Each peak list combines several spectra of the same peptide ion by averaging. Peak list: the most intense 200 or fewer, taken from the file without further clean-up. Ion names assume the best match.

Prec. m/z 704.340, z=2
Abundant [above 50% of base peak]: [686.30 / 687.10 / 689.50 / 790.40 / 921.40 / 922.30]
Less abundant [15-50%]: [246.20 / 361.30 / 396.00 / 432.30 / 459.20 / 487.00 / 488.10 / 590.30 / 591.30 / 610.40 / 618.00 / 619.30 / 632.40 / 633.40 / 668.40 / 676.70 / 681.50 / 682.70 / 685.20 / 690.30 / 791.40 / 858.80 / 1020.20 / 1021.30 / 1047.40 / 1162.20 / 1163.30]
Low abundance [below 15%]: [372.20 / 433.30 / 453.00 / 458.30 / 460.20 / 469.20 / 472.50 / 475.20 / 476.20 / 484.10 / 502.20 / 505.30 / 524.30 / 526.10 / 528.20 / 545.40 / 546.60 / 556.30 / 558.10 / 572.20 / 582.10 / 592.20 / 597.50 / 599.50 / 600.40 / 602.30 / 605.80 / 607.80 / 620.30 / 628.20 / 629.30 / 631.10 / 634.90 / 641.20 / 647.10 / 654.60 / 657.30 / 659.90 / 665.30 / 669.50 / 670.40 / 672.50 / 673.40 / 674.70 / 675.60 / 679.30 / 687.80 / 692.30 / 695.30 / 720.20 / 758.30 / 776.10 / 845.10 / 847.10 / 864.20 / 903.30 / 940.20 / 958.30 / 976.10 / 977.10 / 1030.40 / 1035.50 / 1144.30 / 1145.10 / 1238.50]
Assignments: y2 246.20 | y3 361.30 | y8^2 396.00 | y4 432.30 | y4+i 433.30 | a5 459.20 | b5-18 469.20 | b5 487.00 | b5+i 488.10 | y5-17 528.20 | y5 545.40 | y5+i 546.60 | a6 590.30 | y12^2 619.30 | y6 632.40 | y7 689.50 | parent-18^2 695.30 | b8-18 758.30 | y8 790.40 | y8+i 791.40 | y9 921.40 | y9+i 922.30 | b10-18 958.30 | y10 1020.20 | b11 1047.40
What it could be:
#1 GIGC(+57.02)VMTGSIADAR (prob. 99%)
Modifications: carbamidomethylation on C4; Elemental formula: C56H98N18O20S2; Theoretical neutral mass: 1406.6646 Da; Bond coverage: 10 of 13; Species: Schizosaccharomyces pombe; Residues whose order the peaks leave open: G1-I2, G3-C4, A13-R14

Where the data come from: Sample organism: Schizosaccharomyces pombe. Fragmentation | CID. Fragment tolerance: 0.5 m/z.